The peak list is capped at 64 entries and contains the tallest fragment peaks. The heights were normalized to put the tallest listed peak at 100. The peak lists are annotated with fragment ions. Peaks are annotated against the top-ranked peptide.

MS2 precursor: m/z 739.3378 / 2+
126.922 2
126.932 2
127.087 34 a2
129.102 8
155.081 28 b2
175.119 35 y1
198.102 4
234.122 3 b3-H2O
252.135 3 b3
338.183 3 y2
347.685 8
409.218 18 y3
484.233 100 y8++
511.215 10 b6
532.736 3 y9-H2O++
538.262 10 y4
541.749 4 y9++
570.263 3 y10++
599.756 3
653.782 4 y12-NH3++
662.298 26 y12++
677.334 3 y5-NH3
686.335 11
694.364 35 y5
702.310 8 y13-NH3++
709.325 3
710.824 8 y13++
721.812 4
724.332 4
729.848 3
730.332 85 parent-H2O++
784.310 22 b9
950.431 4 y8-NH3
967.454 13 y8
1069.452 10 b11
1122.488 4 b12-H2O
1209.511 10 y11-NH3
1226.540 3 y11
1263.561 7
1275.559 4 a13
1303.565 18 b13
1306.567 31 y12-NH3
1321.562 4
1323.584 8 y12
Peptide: GPPSGDSADREAYR, probability 99%
Modifications: none | Calculated mass: 1476.6593 Da | Intensity explained: 89% | Protein: 40S ribosomal protein S10 (RpS10, A0A2B4SAA1) | Position in protein: 298-311

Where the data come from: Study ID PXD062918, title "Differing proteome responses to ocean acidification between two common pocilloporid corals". Sample species: Stylophora pistillata. Experimental condition: material: whole body tissue; treatment: seawater pCO2 ~940 ppm; time: 62 days; medium: seawater at 28 C; method: Q Exactive HF, label-free. Protease used: trypsin. Fragmentation was carried out by HCD.